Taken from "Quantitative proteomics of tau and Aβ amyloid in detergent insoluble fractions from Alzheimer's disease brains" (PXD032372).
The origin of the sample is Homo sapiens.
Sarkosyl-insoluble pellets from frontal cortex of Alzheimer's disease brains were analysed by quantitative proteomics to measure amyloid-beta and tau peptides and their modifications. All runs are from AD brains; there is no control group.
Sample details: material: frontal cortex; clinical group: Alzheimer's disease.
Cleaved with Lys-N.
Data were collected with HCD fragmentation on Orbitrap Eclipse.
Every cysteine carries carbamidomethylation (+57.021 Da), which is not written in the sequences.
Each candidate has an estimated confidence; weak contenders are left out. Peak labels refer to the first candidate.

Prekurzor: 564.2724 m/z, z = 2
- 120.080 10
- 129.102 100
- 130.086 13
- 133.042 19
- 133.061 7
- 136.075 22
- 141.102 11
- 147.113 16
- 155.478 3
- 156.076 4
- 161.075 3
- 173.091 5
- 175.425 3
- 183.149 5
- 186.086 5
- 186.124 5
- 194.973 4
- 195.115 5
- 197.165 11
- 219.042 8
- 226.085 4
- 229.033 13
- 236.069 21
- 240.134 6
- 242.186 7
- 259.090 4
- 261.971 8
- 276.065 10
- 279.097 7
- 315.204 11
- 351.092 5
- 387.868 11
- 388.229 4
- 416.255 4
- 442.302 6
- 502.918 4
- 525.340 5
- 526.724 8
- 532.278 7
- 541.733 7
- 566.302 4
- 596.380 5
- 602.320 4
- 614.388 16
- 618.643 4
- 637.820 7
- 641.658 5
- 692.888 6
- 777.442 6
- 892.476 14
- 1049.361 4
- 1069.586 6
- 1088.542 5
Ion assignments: imm. Y = 136.08, y2 = 236.07, imm. C(cam) = 133.04, b6 = 614.39, b8 = 892.48, b2 = 242.19, b4 = 442.30, b7 = 777.44, b6-H2O = 596.38, y3 = 351.09, b5-H2O = 525.34
First choice: KLTVTAYDCG
ID confidence: confident
Elemental formula: C48H78N12O17S
Theoretical neutral mass: 1126.5329 Da
Mass error: -2.3 ppm
Intensity explained: 25%
Bond coverage: 5 of 9
Source protein: Calsyntenin-1 (CLSTN1, O94985)